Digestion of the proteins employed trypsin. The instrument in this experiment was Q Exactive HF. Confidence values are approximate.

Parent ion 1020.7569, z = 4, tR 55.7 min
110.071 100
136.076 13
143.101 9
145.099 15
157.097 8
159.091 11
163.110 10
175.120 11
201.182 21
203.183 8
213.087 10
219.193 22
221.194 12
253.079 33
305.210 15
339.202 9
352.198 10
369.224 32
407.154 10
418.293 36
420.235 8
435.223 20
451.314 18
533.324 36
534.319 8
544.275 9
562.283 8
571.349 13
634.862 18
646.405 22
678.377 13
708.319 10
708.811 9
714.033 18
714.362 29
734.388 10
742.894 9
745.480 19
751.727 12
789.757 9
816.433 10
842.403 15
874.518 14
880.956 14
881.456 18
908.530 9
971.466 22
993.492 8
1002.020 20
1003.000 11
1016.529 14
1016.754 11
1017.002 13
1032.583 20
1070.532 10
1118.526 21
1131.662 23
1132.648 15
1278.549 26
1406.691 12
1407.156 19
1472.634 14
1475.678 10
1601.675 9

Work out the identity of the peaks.
y1 +R = 175.120; y3 +PP = 369.224; y7 = 714.362; y8 +Q = 842.403; y9 +E = 971.466; y10 +F = 1118.526; y11 +C(cam) = 1278.549; y12^2 +H = 708.319; y13 +G = 1472.634; y14 +E = 1601.675; b1 +(itraq8)-L = 418.293; b2 +D = 533.324; b3 +L = 646.405; b4 +V = 745.480; b5 +E = 874.518; b7 +TG = 1032.583; b8 +V = 1131.662; b9^2 +H = 634.862; b10^2 +S = 678.377; b11^2 +E = 742.894; b12^2 +F = 816.433; b13^2 +E = 880.956; b15^2 +LE = 1002.020; b16^2 +H = 1070.532; b16^3 = 714.033; b17^3 +L = 751.727; y3-NH3 = 352.198; internal-GV = 157.097; Imm-H = 110.071; whole tag = 305.210; b13^2 isotope = 881.456

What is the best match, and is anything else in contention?
(itraq8)-LDLVETGVHSEFELEHLLLEGHC(cam)FEQSSGNPPR
How sure: secure
Competing matches: none

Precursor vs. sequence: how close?
The m/z calculates to 1020.7573, so the error is -0.4 ppm.